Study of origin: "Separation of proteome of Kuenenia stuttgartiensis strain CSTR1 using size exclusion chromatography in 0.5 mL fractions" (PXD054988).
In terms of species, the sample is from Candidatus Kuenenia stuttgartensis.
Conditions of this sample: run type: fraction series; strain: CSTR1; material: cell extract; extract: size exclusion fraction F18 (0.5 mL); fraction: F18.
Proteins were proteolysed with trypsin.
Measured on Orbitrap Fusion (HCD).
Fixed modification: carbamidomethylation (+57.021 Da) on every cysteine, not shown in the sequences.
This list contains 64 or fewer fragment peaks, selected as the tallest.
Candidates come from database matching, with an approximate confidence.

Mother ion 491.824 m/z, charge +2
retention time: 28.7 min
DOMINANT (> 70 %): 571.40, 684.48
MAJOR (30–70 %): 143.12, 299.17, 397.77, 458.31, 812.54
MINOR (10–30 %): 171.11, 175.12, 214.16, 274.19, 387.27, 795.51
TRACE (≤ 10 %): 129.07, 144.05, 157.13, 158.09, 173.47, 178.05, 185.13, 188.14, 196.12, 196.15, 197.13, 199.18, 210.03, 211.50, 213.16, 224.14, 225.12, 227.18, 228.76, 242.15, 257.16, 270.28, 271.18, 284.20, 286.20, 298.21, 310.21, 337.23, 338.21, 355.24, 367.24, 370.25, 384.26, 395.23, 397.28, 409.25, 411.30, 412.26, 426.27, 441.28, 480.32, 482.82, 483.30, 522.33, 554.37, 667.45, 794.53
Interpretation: GIQILALVR
How sure: secure, 99%
Close rivals: -
Modifications: none
Formula: C45H83N13O11
Calculated mass: 981.6335 Da
Bond coverage: 7 of 8
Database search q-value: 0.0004
Taxon: Kuenenia stuttgartiensis
Precursor neutral mass: 981.633 Da
Stretches of unproven order: G1-I2
Peak annotations: 175.12 y1+ | 274.19 y2+ | 387.27 y3+ | 458.31 y4+ | 571.40 y5+ | 286.20 y5++ | 684.48 y6+ | 812.54 y7+ | 171.11 b2+ | 299.17 b3+ | 412.26 b4+ | 158.09 y1-NH3+ | 257.16 y2-NH3+ | 370.25 y3-NH3+ | 441.28 y4-NH3+ | 554.37 y5-NH3+ | 667.45 y6-NH3+ | 795.51 y7-NH3+ | 395.23 b4-NH3+ | 143.12 a2+ | 271.18 a3+ | 384.26 a4+ | 482.82 precursor-H2O++ | 157.13 int. LA-CO | 185.13 int. LA | 199.18 int. IL-CO | 213.16 int. LV | 214.16 int. IQ-CO | 227.18 int. IL | 242.15 int. IQ | 284.20 int. ALV | 298.21 int. ILA | 355.24 int. IQI | 397.28 int. LALV | 411.30 int. ILAL | 426.27 int. QILA